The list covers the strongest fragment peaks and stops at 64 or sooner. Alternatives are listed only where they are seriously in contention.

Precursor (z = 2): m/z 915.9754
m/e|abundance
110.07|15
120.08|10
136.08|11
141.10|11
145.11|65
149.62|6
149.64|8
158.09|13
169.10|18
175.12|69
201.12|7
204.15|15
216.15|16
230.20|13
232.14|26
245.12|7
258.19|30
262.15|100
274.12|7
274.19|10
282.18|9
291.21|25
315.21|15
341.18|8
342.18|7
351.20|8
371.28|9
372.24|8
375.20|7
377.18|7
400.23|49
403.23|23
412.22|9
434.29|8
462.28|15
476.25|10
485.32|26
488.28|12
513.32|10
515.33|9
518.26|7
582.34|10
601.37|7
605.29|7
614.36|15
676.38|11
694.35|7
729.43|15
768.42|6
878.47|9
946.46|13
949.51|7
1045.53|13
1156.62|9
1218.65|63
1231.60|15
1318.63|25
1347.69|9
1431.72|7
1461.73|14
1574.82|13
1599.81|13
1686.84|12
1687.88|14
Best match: (itraq4)-SPAISWVNNLEVDSR, 99%
Theoretical neutral mass: 1829.9394 Da
Error: -1.7 ppm
Explained intensity: 54%
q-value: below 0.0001
Taxon: Mus musculus
Precursor neutral mass: 1829.936 Da
Residues whose order the peaks leave open: P2-A3, N8-L10
Identified fragments: 141.10 [PA-CO internal] | 145.11 [cleaved tag] | 158.09 [y1-NH3] | 169.10 [PA internal] | 175.12 [y1] | 201.12 [IS internal] | 204.15 [a1] | 232.14 [b1] | 245.12 [y2-NH3] | 262.15 [y2] | 274.12 [SW internal] | 282.18 [PAI internal] | 342.18 [NNL internal] | 372.24 [a3] | 377.18 [y3] | 400.23 [b3] | 476.25 [y4] | 485.32 [a4] | 513.32 [b4] | 582.34 [b5-H2O] | 605.29 [y5] | 768.42 [b6-H2O] | 946.46 [y8] | 1045.53 [y9] | 1231.60 [y10] | 1318.63 [y11] | 1431.72 [y12] | 1599.81 [y14]

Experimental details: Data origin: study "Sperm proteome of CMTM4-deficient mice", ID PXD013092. Origin (species): Mus musculus. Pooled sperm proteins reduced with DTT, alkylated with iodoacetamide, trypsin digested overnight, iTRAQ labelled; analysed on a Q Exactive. The sample: material: sperm; itraq mix: Cmtm4 knockout and wild type. Digest: trypsin. Measurements were performed with Q Exactive as the instrument.